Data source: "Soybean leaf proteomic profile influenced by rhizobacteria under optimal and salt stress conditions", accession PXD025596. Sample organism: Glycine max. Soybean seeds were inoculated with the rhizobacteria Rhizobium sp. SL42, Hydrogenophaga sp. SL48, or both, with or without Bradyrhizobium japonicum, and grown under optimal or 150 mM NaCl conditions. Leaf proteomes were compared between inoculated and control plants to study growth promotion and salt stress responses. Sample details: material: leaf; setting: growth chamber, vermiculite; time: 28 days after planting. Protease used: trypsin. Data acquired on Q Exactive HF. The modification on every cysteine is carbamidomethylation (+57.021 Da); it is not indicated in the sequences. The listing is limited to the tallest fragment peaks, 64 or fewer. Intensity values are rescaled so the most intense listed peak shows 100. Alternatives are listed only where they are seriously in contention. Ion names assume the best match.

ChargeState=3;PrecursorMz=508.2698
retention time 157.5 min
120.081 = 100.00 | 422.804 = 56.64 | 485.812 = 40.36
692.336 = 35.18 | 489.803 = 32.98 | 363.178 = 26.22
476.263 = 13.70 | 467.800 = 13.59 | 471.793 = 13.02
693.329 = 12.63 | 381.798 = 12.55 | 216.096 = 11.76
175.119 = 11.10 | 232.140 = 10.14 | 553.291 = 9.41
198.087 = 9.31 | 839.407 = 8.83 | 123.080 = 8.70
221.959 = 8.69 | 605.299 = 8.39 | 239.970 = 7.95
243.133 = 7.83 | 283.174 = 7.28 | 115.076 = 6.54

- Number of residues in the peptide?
  Length: 14 residues.

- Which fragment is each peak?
  120.081 [imm F]; 175.119 [y(1)]; 198.087 [b(3)-H2O]; 216.096 [b(3)]; 232.140 [y(2)]; 243.133 [int IE]; 363.178 [y(3)]; 476.263 [y(4)]; 553.291 [b(6)-H2O]; 605.299 [y(5)]; 692.336 [y(6)]; 839.407 [y(7)]

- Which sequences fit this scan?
  GGTLIEIFSELMGR
Assignment confidence: almost certain, 99%

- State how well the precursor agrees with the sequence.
  Calculation gives m/z 508.2693, hence an error of +1.0 ppm.

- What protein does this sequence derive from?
  Pyruvate dehydrogenase E1 component subunit alpha (LOC100781250, I1KXM1), residues 131 to 144.

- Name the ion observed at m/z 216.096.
  The peak at m/z 216.096 belongs to b(3), i.e. the first 3 residues (GGT), charge 1+.